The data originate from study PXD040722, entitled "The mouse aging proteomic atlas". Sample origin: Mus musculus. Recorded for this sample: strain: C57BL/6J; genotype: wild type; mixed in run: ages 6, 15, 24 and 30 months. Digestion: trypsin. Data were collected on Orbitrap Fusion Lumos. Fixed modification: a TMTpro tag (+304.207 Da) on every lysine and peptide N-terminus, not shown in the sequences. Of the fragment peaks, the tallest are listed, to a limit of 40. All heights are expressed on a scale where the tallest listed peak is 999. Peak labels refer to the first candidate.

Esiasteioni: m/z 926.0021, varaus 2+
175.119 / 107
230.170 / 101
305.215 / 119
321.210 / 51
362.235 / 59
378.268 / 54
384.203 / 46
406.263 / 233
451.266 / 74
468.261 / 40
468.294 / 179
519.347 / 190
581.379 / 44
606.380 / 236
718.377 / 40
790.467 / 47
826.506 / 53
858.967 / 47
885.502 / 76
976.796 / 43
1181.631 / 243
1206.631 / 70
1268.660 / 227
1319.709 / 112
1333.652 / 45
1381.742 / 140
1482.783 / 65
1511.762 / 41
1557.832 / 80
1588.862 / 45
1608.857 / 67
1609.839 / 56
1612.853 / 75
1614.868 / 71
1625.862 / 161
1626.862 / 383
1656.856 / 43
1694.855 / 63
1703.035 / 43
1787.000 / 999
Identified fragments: 175.119 -> y1, 305.215 -> whole tag, 378.268 -> a1, 406.263 -> b1, 468.294 -> y4-CH4SO, 519.347 -> b2, 581.379 -> y5-CH4SO, 606.380 -> b3, 790.467 -> b5, 1181.631 -> y11-CH4SO, 1206.631 -> b9, 1268.660 -> y12-CH4SO, 1319.709 -> b10, 1381.742 -> y13-CH4SO
First choice: TISPSTSNNIPLM[Oxidation]R - 99%
Modified residues: oxidation on M13
Elemental formula: C72[13C]7H136N20[15N]2O26S
Explained intensity: 41%
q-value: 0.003